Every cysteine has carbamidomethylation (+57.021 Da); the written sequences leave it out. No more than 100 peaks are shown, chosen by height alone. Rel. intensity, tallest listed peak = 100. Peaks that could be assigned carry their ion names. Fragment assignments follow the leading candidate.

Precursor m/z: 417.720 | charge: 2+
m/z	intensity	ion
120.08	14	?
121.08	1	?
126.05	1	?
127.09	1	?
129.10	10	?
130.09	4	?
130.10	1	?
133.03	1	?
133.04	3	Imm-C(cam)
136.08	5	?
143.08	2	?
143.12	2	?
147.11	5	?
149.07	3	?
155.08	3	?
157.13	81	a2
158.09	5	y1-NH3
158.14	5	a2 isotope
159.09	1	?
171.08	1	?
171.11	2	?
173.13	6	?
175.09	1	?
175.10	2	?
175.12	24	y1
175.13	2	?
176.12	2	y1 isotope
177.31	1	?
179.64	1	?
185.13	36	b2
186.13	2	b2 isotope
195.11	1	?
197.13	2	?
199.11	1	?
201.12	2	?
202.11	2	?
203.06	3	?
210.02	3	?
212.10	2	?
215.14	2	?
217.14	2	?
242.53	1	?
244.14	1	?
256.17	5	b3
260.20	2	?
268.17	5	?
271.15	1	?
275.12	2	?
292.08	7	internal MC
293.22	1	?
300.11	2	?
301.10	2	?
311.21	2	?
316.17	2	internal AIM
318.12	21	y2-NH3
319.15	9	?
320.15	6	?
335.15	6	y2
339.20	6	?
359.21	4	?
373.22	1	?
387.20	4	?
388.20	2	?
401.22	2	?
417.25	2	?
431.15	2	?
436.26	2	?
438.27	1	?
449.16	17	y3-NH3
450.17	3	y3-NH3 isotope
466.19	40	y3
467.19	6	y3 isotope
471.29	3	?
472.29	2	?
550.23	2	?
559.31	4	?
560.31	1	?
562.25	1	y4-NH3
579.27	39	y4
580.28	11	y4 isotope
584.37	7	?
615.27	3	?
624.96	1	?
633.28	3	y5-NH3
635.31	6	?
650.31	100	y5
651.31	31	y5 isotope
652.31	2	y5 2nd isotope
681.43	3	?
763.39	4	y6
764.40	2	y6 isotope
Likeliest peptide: ALAIMCR [almost certain]
Chemical formula: C34H63N11O9S2
Monoisotopic mass: 833.4252 Da
Matched intensity: 72%
Cleavages seen: 6 of 6
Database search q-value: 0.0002
From protein: Poly(U)-binding-splicing factor PUF60 (PUF60, Q9UHX1)
Organism: Homo sapiens

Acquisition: Taxonomy: Homo sapiens. Sample details: strain: HEK293T; material: cells; genotype: 3x-FLAG-viperin overexpression; treatment: anti-FLAG pull-down; extract: anti-FLAG immunoprecipitation. Proteolysis was carried out with trypsin. Peptides were fragmented with HCD and the spectra were recorded on Orbitrap Fusion.